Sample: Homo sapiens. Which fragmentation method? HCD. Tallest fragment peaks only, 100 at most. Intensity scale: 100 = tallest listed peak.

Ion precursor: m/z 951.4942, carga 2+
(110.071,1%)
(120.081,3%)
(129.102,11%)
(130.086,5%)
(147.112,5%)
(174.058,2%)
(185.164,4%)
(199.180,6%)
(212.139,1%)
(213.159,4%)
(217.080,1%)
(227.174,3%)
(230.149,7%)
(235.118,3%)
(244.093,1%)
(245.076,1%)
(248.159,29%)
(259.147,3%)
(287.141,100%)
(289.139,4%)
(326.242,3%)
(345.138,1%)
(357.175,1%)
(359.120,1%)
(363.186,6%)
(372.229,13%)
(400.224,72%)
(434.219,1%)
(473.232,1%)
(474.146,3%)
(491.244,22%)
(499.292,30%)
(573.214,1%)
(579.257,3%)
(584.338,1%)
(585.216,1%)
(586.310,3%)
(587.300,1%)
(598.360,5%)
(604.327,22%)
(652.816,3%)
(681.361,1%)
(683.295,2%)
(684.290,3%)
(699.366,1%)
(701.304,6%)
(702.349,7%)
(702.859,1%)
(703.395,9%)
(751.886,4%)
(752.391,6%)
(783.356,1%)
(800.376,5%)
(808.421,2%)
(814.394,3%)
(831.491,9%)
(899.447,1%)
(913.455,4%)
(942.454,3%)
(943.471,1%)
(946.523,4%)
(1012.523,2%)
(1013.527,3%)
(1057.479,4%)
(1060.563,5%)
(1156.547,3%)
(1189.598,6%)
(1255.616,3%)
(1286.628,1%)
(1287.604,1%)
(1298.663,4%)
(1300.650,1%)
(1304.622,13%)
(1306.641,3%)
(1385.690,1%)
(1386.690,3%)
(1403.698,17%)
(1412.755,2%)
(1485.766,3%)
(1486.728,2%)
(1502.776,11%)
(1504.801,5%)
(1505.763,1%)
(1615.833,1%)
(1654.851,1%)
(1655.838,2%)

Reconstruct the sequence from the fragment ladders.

A precursor at m/z 951.4942 with charge 2+ means a neutral mass of 1900.974 Da.

y series, reading in from the C-terminus, initial value water plus a proton (19.018):
y1 147.112: +128.094 = K
y2 248.159: +101.047 = T
y3 363.186: +115.027 = D
y4 434.219: +71.033 = A
y5 491.244: +57.025 = G
y6 604.327: +113.083 = L/I
y7 703.395: +99.068 = V
y8 831.491: +128.096 = K
y9 946.523: +115.032 = D
y10 1060.563: +114.040 = N
y11 1189.598: +129.035 = E
y12 1304.622: +115.024 = D
y13 1403.698: +99.076 = V
y14 1502.776: +99.078 = V
Gap from the last y ion to MH+: 399.21 = unidentified residues

For the b series, read from the N-terminus and start from a proton (1.007):
b1 174.058: +173.051 = M with the terminal +42.01
b2 287.141: +113.083 = L/I
b3 400.224: +113.083 = L/I
b4 499.292: +99.068 = V
b5 598.360: +99.068 = V
b(n) 1298.663: +700.303 = unidentified residues

The assignment is (+42.01)-MLIVVDENDKVIGADTK, and calculation gives its mass as 1900.982 Da. The mass differences alone cannot distinguish L from I.

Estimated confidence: near certain
Labelled peaks:
y1-18 129.102
y1-17 130.086
y1 147.112
b1 174.058
int(IV-28) 185.164
int(LI-28) 199.180
int(IV) 213.159
int(DT) 217.080
int(LI) 227.174
y2-18 230.149
int(EN) 244.093
int(DE) 245.076
y2 248.159
a2 259.147
b2 287.141
int(LIV) 326.242
int(GADT) 345.138
int(IGAD) 357.175
int(DEN) 359.120
y3 363.186
a3 372.229
b3 400.224
y4 434.219
y5-18 473.232
int(DEND) 474.146
y5 491.244
b4 499.292
y6-17 587.300
b5 598.360
y6 604.327
y12^2 652.816
y13^2 702.349
y7 703.395
y14^2 751.886
y14^2 isotope 752.391
y15^2 808.421
y8 831.491
y9 946.523
y10 1060.563
y11 1189.598
y12-18 1286.628
y12-17 1287.604
b11 1298.663
y12 1304.622
y13-18 1385.690
y13 1403.698
y14 1502.776
y15 1615.833